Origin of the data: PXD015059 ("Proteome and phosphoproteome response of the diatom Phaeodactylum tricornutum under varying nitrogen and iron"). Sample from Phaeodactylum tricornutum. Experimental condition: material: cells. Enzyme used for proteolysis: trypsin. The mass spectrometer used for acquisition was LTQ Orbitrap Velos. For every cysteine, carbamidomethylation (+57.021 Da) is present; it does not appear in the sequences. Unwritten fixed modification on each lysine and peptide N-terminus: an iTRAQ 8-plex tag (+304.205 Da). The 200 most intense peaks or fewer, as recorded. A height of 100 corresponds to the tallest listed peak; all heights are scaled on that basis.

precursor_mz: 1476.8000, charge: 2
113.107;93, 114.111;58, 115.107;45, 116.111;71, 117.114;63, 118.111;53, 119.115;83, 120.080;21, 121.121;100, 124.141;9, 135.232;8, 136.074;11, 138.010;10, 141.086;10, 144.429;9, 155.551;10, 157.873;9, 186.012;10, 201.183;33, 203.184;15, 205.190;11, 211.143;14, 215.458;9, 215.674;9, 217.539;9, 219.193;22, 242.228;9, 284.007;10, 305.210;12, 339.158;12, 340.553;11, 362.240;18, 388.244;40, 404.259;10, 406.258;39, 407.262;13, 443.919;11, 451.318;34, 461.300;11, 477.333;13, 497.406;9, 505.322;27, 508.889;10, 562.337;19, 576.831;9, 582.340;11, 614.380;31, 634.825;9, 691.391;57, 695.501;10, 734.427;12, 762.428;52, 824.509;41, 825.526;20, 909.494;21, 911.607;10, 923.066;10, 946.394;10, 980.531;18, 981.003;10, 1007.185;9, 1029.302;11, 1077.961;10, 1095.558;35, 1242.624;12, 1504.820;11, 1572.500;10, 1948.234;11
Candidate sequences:
* TVGEAFADFSSELGVTVNPLYK | 0.99
Modifications: only the fixed ones | Calculated monoisotopic mass: 2951.5742 Da | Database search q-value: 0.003 | From protein: Uncharacterized protein (PHATRDRAFT_37959, B7G4J1) | Residues the ladder does not order: G3-E4, S10-N18, P19-L20
Labelled peaks: 113.107 tag reporter; 114.111 tag reporter; 115.107 tag reporter; 116.111 tag reporter; 117.114 tag reporter; 118.111 tag reporter; 119.115 tag reporter; 121.121 tag reporter; 136.074 Y immonium; 211.143 int PL; 305.210 cleaved tag; 406.258 b1+; 407.262 b1+ M+1; 451.318 y1+; 477.333 a2+; 505.322 b2+; 614.380 y2+; 691.391 b4+; 734.427 a5+; 762.428 b5+; 824.509 y4+; 909.494 b6+; 980.531 b7+; 1095.558 b8+; 1242.624 b9+